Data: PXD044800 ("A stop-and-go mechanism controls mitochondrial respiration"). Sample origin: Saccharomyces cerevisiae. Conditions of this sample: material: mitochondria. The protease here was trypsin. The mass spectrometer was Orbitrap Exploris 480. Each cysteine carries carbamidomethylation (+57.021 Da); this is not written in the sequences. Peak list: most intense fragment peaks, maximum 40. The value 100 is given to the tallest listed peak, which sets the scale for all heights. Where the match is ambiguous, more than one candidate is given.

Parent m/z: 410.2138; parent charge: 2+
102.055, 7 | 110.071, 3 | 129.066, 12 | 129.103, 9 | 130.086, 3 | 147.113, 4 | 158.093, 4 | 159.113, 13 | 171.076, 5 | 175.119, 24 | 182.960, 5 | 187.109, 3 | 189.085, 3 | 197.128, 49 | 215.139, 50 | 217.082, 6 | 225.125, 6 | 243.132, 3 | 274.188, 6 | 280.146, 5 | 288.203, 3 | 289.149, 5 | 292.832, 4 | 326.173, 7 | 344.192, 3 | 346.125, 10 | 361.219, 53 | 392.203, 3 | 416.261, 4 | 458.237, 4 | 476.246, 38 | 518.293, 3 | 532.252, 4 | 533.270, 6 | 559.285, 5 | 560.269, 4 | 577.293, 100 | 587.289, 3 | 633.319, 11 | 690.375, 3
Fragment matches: 175.119 is y1+ +R, 274.188 is y2+ +V, 361.219 is y3+ +S, 476.246 is y4+ +D, 577.293 is y5+ +T, 289.149 is y5++, 690.375 is y6+ +I, 243.132 is b2+ +EI, 158.093 is y1-NH3+, 344.192 is y3-NH3+, 458.237 is y4-H2O+, 559.285 is y5-H2O+, 560.269 is y5-NH3+, 280.146 is y5-H2O++, 225.125 is b2-H2O+, 326.173 is b3-H2O+, 102.055 is a1+, 215.139 is a2+, 159.113 is int. SV-CO, 187.109 is int. SV, 189.085 is int. TD-CO, 217.082 is int. TD
First choice: EITDSVR, 0.99
Mods: none
Molecular formula: C33H58N10O14
Theoretical neutral mass: 818.4134 Da
Precursor mass error: -0.4 ppm
Share of listed intensity explained: 71%
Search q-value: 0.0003
Source protein: Isocitrate dehydrogenase [NAD] subunit 1, mitochondrial (IDH1, P28834)
Stretches of unproven order: none